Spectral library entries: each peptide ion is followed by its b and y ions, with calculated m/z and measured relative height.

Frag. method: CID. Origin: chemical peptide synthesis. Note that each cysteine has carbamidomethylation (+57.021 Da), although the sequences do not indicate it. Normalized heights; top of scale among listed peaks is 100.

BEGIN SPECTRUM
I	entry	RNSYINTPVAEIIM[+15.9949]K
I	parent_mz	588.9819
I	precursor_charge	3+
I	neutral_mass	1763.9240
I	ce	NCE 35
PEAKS
- 204.120 | 1 y3++
- 261.127 | 2 b4++
- 271.151 | 1 b2+
- 294.148 | 5 y2+
- 317.669 | 2 b5++
- 325.183 | 2 y5++
- 358.183 | 2 b3+
- 360.702 | 5 y6++
- 374.690 | 2 b6++
- 407.232 | 19 y3+
- 410.236 | 1 y7++
- 425.214 | 67 b7++
- 458.762 | 100 y8++
- 473.741 | 2 b8++
- 509.286 | 17 y9++
- 520.316 | 10 y4+
- 521.247 | 11 b4+
- 523.275 | 25 b9++
- 558.793 | 16 b10++
- 566.308 | 8 y10++
- 622.850 | 1 y11++
- 623.315 | 14 b11++
- 634.331 | 17 b5+
- 649.359 | 14 y5+
- 679.857 | 14 b12++
- 704.381 | 3 y12++
- 720.396 | 26 y6+
- 736.399 | 12 b13++
- 748.374 | 20 b6+
- 809.917 | 25 b14++
- 819.464 | 17 y7+
- 849.421 | 50 b7+
- 916.517 | 54 y8+
- 946.474 | 1 b8+
- 1017.565 | 2 y9+
- 1045.542 | 2 b9+
- 1116.580 | 1 b10+
- 1131.608 | 1 y10+
- 1358.706 | 1 b12+
END SPECTRUM

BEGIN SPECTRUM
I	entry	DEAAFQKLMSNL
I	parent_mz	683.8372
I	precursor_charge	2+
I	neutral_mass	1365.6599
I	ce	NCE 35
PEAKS
- 245.077 | 14 b2+
- 246.145 | 8 y2+
- 316.114 | 27 b3+
- 333.177 | 29 y3+
- 353.202 | 1 y6++
- 387.151 | 22 b4+
- 417.231 | 1 y7++
- 452.232 | 4 b8++
- 464.217 | 18 y4+
- 490.765 | 3 y8++
- 517.752 | 12 b9++
- 526.284 | 2 y9++
- 534.219 | 34 b5+
- 561.802 | 23 y10++
- 577.301 | 15 y5+
- 618.290 | 42 b11++
- 626.324 | 13 y11++
- 662.278 | 22 b6+
- 705.396 | 30 y6+
- 790.373 | 13 b7+
- 833.455 | 29 y7+
- 903.457 | 43 b8+
- 980.523 | 42 y8+
- 1034.498 | 100 b9+
- 1051.560 | 12 y9+
- 1121.530 | 27 b10+
- 1122.598 | 20 y10+
- 1235.573 | 3 b11+
- 1251.640 | 1 y11+
END SPECTRUM

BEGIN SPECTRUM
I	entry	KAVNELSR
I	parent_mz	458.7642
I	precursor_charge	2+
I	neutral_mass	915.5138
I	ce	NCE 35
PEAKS
- 175.119 | 37 y1+
- 200.139 | 10 b2+
- 207.129 | 4 b4++
- 252.642 | 3 y4++
- 262.151 | 12 y2+
- 271.650 | 4 b5++
- 299.208 | 8 b3+
- 309.664 | 10 y5++
- 328.192 | 7 b6++
- 359.198 | 26 y6++
- 371.708 | 12 b7++
- 375.235 | 28 y3+
- 394.717 | 17 y7++
- 413.251 | 23 b4+
- 504.278 | 33 y4+
- 542.293 | 13 b5+
- 618.321 | 43 y5+
- 655.377 | 11 b6+
- 717.389 | 65 y6+
- 742.409 | 12 b7+
- 788.426 | 100 y7+
END SPECTRUM

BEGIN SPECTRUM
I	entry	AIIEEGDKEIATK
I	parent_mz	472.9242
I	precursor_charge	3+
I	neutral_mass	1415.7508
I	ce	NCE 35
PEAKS
- 147.113 | 1 y1+
- 185.128 | 8 b2+
- 216.644 | 1 y4++
- 248.160 | 1 y2+
- 298.213 | 1 b3+
- 319.198 | 1 y3+
- 345.213 | 1 y6++
- 427.255 | 1 b4+
- 431.237 | 1 y8++
- 432.282 | 1 y4+
- 493.245 | 1 b9++
- 495.759 | 1 y9++
- 549.787 | 1 b10++
- 556.298 | 1 b5+
- 560.280 | 9 y10++
- 585.306 | 1 b11++
- 616.822 | 100 y11++
- 635.830 | 1 b12++
- 673.364 | 1 y12++
- 689.419 | 1 y6+
- 728.346 | 1 b7+
- 804.446 | 1 y7+
- 856.441 | 1 b8+
- 861.468 | 1 y8+
- 985.484 | 1 b9+
- 990.510 | 1 y9+
- 1098.568 | 1 b10+
- 1119.553 | 1 y10+
- 1169.605 | 1 b11+
END SPECTRUM

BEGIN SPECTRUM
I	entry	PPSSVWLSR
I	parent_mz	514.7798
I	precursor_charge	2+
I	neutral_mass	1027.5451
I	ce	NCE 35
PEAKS
- 175.119 | 4 y1+
- 195.113 | 4 b2+
- 262.151 | 3 y2+
- 281.161 | 1 y4++
- 282.145 | 3 b3+
- 330.695 | 1 y5++
- 369.177 | 2 b4+
- 374.211 | 1 y6++
- 375.235 | 7 y3+
- 417.727 | 1 y7++
- 466.253 | 100 y8++
- 468.245 | 4 b5+
- 561.314 | 24 y4+
- 654.325 | 2 b6+
- 660.383 | 7 y5+
- 747.415 | 16 y6+
- 767.409 | 2 b7+
- 834.447 | 27 y7+
- 854.441 | 2 b8+
- 931.500 | 39 y8+
END SPECTRUM